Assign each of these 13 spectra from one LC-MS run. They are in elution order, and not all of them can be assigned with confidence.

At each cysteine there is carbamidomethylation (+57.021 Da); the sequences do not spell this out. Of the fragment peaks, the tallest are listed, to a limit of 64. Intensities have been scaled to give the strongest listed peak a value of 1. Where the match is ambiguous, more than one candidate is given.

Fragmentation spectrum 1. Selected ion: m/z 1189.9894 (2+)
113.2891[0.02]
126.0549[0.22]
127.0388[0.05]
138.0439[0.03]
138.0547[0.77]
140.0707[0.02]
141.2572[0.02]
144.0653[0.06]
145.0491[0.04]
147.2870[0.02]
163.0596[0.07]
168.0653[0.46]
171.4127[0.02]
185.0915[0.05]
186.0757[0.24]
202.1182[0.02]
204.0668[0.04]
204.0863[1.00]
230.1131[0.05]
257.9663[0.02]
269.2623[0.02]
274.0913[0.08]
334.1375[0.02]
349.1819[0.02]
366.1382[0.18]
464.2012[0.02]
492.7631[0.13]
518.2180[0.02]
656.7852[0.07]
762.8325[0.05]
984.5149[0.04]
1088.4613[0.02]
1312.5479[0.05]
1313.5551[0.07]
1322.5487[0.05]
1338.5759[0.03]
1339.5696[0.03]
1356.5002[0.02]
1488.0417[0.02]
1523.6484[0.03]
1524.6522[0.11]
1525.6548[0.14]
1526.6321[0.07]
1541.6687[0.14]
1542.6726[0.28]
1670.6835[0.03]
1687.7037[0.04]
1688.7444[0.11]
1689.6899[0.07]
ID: no confident match

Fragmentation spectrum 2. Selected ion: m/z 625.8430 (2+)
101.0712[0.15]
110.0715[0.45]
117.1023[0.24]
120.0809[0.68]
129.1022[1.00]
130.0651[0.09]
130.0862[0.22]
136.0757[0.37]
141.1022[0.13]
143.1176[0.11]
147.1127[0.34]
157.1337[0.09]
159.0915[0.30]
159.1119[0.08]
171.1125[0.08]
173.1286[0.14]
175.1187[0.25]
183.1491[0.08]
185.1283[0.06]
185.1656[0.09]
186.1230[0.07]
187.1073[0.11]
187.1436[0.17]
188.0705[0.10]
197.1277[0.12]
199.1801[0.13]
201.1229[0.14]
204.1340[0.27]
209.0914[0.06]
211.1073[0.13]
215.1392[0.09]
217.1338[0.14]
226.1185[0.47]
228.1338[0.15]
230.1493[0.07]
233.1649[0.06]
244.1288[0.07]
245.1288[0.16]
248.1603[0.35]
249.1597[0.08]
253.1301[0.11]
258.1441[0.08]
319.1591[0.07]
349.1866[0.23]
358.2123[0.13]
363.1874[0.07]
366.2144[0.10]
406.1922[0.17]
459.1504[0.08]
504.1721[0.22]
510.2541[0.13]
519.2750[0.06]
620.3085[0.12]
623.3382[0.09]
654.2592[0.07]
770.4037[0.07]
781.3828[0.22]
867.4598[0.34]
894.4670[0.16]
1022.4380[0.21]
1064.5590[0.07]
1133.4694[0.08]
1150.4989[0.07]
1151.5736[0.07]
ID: no reliable match

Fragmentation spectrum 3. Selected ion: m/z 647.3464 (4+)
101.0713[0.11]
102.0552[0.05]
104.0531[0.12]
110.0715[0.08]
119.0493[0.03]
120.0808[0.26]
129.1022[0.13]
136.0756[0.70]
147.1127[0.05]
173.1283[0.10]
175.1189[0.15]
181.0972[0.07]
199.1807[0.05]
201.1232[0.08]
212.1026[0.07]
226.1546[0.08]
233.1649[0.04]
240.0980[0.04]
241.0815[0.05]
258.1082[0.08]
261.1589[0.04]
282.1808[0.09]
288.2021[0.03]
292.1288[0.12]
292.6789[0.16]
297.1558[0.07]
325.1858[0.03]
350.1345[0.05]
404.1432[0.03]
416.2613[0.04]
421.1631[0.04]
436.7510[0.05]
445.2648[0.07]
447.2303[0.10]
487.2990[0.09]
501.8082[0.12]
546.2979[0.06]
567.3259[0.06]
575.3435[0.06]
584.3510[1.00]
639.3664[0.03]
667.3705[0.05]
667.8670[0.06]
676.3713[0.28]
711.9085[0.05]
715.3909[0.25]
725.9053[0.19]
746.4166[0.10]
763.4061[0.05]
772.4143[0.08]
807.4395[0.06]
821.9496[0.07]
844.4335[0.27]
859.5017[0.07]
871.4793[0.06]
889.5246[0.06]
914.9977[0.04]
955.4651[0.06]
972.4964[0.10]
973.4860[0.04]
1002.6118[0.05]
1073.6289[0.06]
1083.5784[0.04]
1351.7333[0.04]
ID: no confident match
Some peaks fit a peptide that may have been co-isolated: LSVVFGEHTLLVTVSGQR (3+), giving 175.1189 [y1], 201.1232 [b2], 447.2303 [y4], 546.2979 [y5], 746.4166 [y7], 859.5017 [y8], 1073.6289 [y10], 1083.5784 [b10]

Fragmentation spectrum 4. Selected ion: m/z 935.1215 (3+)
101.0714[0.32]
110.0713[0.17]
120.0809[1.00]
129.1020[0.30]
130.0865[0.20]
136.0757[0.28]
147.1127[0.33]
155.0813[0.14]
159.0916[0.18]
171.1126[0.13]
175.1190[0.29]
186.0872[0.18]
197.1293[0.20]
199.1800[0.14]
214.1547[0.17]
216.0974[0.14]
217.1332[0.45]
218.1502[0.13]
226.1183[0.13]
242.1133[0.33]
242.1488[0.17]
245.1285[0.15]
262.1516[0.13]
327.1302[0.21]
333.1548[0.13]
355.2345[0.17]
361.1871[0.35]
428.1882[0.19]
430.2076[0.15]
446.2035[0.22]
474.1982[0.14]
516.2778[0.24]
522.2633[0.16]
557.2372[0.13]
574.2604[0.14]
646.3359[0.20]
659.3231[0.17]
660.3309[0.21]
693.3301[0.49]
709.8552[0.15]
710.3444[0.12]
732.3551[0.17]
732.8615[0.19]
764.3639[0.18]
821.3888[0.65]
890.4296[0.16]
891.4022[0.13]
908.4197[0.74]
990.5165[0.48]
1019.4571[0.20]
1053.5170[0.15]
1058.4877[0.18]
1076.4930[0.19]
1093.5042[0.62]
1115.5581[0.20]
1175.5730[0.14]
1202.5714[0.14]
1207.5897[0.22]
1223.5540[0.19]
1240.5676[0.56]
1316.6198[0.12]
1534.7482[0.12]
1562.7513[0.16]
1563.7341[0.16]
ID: no confident match

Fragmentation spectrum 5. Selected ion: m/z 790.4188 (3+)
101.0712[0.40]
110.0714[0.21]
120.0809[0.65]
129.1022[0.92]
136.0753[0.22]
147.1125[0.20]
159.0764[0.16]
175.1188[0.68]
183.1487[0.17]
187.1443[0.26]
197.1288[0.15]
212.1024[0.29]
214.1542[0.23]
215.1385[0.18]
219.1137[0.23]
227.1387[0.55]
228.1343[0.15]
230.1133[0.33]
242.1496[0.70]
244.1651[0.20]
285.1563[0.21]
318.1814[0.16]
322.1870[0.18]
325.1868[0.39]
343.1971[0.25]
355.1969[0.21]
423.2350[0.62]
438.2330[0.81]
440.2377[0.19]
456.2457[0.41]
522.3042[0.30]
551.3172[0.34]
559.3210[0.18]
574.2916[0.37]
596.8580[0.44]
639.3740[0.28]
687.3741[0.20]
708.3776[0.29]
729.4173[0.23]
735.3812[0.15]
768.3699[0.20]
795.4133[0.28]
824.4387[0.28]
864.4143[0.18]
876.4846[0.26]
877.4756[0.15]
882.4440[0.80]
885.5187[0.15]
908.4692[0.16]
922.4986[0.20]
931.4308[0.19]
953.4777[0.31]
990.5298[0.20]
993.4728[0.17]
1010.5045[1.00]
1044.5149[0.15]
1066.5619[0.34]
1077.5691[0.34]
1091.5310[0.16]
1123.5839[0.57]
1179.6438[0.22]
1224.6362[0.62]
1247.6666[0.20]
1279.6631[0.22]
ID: unassigned

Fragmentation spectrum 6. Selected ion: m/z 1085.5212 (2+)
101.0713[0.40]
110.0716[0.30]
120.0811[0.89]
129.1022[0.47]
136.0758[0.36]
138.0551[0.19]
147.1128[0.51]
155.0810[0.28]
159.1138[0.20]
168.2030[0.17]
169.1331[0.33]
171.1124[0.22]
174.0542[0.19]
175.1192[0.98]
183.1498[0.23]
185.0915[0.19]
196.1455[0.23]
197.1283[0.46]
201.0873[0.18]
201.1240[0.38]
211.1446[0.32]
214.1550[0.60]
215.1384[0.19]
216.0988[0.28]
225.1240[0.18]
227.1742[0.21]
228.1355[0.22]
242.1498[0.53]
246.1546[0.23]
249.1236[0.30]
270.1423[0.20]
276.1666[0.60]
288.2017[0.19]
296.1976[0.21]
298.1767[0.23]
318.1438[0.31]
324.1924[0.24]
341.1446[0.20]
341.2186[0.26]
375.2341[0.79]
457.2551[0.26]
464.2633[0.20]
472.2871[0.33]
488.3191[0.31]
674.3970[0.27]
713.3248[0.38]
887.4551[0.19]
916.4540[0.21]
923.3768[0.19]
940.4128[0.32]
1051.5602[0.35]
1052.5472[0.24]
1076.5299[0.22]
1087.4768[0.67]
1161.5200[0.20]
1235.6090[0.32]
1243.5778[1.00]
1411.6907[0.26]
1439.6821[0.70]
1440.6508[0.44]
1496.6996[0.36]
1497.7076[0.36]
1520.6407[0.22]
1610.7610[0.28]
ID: unidentified

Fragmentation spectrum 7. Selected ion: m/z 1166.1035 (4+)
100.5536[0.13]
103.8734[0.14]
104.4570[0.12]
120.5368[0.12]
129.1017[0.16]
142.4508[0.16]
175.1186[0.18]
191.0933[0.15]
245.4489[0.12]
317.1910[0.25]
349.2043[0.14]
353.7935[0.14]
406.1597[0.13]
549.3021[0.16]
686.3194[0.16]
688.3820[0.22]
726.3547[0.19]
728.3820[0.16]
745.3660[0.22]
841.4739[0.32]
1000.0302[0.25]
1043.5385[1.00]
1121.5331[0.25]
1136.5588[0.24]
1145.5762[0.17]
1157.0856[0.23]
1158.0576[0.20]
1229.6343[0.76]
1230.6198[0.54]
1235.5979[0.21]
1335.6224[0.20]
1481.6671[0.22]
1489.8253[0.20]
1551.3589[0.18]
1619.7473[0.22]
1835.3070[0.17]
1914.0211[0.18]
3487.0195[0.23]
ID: none found

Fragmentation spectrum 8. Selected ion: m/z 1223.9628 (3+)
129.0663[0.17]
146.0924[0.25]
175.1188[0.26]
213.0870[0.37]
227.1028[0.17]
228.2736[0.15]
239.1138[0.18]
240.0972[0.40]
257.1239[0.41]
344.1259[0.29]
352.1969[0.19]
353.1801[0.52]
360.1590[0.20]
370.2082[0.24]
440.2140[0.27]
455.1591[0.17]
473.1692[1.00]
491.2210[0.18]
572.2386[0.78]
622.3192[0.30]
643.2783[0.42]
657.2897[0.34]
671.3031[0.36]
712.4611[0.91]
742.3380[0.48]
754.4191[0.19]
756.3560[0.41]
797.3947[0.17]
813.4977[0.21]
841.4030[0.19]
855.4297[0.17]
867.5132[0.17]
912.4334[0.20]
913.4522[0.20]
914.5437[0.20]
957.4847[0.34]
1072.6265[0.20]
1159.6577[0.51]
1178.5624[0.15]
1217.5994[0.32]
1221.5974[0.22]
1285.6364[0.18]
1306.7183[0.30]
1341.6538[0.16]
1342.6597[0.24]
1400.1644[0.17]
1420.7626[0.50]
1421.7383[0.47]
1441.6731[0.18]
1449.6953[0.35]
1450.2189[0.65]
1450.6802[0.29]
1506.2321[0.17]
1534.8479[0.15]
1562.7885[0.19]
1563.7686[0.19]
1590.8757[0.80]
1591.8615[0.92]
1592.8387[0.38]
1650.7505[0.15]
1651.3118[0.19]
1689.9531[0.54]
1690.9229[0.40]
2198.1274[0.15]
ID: no peptide assigned

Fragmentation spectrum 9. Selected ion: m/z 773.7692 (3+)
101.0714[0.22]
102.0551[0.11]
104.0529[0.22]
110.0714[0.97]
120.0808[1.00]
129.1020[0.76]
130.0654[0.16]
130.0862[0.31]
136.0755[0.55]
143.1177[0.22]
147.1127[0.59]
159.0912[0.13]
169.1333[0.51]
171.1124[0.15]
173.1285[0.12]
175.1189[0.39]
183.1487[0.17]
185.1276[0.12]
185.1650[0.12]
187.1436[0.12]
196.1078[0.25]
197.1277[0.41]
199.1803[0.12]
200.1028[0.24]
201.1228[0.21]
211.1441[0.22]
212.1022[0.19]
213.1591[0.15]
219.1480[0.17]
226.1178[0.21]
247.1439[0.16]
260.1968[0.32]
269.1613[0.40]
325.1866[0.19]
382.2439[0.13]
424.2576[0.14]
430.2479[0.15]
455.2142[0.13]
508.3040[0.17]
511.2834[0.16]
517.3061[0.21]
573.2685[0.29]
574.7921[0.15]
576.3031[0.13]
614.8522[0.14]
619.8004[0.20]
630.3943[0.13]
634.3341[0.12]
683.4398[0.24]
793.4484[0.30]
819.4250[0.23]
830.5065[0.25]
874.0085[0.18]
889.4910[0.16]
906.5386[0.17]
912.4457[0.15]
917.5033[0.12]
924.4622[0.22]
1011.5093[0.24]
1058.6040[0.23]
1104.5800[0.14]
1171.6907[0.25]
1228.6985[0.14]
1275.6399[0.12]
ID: no confident match

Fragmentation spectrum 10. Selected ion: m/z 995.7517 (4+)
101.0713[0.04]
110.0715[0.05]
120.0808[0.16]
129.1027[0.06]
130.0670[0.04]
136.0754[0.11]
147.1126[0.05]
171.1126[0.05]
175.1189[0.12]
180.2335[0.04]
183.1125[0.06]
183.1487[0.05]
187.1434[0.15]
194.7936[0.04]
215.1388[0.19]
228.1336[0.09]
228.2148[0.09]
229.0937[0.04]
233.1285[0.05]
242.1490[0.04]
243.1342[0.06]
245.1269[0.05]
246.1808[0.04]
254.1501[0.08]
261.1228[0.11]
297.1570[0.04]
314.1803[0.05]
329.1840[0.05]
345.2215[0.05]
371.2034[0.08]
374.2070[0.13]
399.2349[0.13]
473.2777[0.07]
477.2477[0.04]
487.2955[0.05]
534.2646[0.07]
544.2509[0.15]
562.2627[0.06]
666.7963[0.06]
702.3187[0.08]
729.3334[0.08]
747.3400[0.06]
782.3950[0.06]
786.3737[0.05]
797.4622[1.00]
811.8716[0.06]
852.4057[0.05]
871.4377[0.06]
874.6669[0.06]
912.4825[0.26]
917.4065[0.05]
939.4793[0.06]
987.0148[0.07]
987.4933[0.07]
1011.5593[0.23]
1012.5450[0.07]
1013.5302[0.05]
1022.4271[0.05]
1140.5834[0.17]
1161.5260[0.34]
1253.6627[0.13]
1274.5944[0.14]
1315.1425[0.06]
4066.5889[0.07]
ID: none found

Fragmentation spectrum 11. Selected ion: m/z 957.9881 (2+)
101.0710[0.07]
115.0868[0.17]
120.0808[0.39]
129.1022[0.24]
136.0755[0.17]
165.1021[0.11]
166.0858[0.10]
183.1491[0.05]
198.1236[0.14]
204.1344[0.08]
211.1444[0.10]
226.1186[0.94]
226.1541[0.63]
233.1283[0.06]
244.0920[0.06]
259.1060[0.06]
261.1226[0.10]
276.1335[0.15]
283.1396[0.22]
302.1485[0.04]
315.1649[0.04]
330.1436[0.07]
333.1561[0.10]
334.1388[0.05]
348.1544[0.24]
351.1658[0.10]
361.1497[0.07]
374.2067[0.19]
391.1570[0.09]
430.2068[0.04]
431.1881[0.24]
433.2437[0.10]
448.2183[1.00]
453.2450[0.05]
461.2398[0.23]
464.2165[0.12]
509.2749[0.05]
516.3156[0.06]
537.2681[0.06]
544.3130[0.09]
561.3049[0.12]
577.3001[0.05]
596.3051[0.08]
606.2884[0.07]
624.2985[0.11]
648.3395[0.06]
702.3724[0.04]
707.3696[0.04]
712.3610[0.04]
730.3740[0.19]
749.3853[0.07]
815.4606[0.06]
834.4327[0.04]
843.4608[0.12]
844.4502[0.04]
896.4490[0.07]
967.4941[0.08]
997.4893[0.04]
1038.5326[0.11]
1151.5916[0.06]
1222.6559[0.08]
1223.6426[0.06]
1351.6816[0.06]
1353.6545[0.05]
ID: KFDEFFRELLENAEK
Confidence: 60%
Next best: PDGIVEERRTVVDSEGR at M+1 (15%)
More than one sequence is compatible with the scan.
Peak identities, taking the likeliest candidate: 120.0808 [F immonium], 129.1022 [y1-H2O], 461.2398 [y4]

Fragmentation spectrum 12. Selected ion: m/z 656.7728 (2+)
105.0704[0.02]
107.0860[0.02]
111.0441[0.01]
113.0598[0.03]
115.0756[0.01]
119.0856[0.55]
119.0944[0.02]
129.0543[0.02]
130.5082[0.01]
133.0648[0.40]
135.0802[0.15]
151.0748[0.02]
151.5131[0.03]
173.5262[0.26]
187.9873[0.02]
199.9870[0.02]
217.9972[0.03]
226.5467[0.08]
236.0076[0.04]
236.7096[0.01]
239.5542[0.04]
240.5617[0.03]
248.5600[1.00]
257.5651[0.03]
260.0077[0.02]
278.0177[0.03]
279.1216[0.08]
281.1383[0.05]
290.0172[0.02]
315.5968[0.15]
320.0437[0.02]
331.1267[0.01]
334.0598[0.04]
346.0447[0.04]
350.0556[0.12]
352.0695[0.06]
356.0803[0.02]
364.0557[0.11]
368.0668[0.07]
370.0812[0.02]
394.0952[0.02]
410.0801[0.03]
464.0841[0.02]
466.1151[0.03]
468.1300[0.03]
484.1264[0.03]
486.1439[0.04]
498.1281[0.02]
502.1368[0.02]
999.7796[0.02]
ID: not identified

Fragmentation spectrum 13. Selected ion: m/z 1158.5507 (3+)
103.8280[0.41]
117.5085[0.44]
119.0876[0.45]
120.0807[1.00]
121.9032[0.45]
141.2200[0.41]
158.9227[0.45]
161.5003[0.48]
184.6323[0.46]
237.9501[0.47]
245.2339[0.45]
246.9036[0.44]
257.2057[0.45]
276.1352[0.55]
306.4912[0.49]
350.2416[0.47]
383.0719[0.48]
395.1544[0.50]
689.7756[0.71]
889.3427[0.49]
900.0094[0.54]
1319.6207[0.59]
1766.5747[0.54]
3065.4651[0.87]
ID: unassigned

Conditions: In terms of species, the sample is from Homo sapiens. Sample details: strain: VCaP; material: prostate cancer cell line. Peptides were generated by digestion with trypsin. Data were collected with HCD fragmentation on Q Exactive Plus.